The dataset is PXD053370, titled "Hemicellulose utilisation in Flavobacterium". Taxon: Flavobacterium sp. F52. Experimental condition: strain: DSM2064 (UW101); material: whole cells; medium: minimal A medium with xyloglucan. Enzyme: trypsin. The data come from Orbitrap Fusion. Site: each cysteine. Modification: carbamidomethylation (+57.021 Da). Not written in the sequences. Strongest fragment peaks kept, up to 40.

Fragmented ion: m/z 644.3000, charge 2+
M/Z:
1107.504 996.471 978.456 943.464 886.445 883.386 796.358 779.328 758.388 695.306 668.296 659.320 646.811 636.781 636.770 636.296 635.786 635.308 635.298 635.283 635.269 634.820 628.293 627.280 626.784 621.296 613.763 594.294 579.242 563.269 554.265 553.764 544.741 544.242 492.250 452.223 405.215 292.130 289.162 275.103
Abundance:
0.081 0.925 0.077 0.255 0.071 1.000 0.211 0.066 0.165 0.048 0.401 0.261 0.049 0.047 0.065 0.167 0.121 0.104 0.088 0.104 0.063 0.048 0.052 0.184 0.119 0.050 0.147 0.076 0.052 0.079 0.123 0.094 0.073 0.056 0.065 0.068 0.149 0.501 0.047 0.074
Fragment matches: y2 +NR = 289.16, y3 +Y = 452.22, y5 +SE = 668.30, y6 +Q = 796.36, y7 +S = 883.39, y8 +L = 996.47, b2 +YQ = 292.13, b3 +L = 405.22, b4 +S = 492.25, y6-NH3 = 779.33, y8-H2O = 978.46, y9-NH3 = 1107.50, y9-H2O++ = 553.76, y9-NH3++ = 554.27, b2-NH3 = 275.10, precursor-H2O++ = 635.30, precursor-NH3++ = 635.79
Call: YQLSQSEYNR [secure, 99%]
Explained intensity: 64% | Cleavages seen: 6 of 9 | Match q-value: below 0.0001
Probably co-isolated: ASWGQVGNQNAR, 2+, precursor 644.31. Ions: y6 = 659.32, y7 = 758.39, y8 = 886.45, y9 = 943.46